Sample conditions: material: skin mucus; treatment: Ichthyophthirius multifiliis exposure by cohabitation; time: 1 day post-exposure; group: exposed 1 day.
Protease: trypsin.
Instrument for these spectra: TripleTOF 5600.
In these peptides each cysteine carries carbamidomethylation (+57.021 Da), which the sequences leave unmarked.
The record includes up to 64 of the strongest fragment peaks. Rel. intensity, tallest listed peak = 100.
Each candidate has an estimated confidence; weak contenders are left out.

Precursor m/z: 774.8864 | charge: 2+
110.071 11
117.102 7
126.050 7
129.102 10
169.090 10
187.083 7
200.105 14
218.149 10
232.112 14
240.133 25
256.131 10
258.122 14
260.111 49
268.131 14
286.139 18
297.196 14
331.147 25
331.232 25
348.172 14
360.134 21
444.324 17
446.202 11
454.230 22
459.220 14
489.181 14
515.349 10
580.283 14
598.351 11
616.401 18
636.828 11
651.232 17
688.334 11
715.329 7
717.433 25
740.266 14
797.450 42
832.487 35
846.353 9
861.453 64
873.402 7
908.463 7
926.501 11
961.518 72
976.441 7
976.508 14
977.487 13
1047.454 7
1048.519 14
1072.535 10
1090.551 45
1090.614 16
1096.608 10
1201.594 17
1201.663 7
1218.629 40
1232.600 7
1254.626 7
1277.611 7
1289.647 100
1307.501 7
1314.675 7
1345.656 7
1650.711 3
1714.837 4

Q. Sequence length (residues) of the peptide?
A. 14 residues long.

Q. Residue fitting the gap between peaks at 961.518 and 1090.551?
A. Spacing 129.033 -> glutamate (E), residue mass 129.043.

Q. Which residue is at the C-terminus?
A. Lysine (K).

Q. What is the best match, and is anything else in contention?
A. VCAQEEDTTALLAK
Chance of being right: 99%

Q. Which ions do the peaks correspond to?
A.
129.102: y1-H2O
200.105: int(AQ)
218.149: y2
232.112: a2
260.111: b2
331.147: b3
331.232: y3
360.134: int(CAQ)
444.324: y4
515.349: y5
616.401: y6
636.828: y12-NH3++
832.487: y8
961.518: y9
1072.535: y10-H2O
1090.551: y10
1201.594: y11-NH3
1218.629: y11
1289.647: y12